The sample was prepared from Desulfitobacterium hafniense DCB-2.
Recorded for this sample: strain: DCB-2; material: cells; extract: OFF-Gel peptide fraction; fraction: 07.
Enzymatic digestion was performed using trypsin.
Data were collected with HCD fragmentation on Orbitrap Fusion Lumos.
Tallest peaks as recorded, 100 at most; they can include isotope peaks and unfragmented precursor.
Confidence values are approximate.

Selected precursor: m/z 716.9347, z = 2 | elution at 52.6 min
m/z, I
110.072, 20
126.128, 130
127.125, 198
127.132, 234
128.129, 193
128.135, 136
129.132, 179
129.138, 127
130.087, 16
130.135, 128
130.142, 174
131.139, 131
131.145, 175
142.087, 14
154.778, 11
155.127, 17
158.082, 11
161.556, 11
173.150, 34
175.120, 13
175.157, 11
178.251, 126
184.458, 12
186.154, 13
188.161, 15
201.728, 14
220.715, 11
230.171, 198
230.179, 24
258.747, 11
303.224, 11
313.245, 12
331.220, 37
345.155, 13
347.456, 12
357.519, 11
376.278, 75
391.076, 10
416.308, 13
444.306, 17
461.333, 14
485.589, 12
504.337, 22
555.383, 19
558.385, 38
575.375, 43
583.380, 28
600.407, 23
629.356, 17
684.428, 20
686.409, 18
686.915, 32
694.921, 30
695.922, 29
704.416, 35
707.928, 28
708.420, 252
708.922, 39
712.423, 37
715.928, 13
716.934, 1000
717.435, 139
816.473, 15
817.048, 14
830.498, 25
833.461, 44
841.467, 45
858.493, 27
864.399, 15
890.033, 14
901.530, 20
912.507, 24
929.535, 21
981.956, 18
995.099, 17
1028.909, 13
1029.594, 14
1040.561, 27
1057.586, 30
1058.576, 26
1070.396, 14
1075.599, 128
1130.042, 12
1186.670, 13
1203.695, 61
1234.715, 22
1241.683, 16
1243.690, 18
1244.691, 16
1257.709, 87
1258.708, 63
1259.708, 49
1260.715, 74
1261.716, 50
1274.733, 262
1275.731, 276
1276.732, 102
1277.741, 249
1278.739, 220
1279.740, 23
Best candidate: [TMT6plex]-TLREEAQK[TMT6plex] [0.99]
Elemental formula: C56[13C]8H111N15[15N]2O19 | Protein: Pyruvate kinase (Dhaf_2755, B8FWG8) | Protein's organism: Desulfitobacterium hafniense | Order not shown by the fragments: none
Fragment assignments: 126.128 [tag reporter] | 127.125 [tag reporter] | 127.132 [tag reporter] | 128.129 [tag reporter] | 128.135 [tag reporter] | 129.132 [tag reporter] | 129.138 [tag reporter] | 130.135 [tag reporter] | 130.142 [tag reporter] | 131.139 [tag reporter] | 131.145 [tag reporter] | 230.171 [cleaved tag] | 303.224 [a(1)] | 331.220 [b(1)] | 376.278 [y(1)] | 416.308 [a(2)] | 444.306 [b(2)] | 504.337 [y(2)] | 575.375 [y(3)] | 583.380 [b(3)-17] | 600.407 [b(3)] | 686.409 [y(4)-18] | 704.416 [y(4)] | 707.928 [p-18(2+)] | 708.420 [p-17(2+)] | 708.922 [p-17(2+)+i] | 712.423 [b(4)-17] | 716.934 [p(2+)] | 717.435 [p(2+)+i] | 830.498 [a(5)] | 833.461 [y(5)] | 841.467 [b(5)-17] | 858.493 [b(5)] | 901.530 [a(6)] | 912.507 [b(6)-17] | 929.535 [b(6)] | 1029.594 [a(7)] | 1040.561 [b(7)-17] | 1057.586 [b(7)]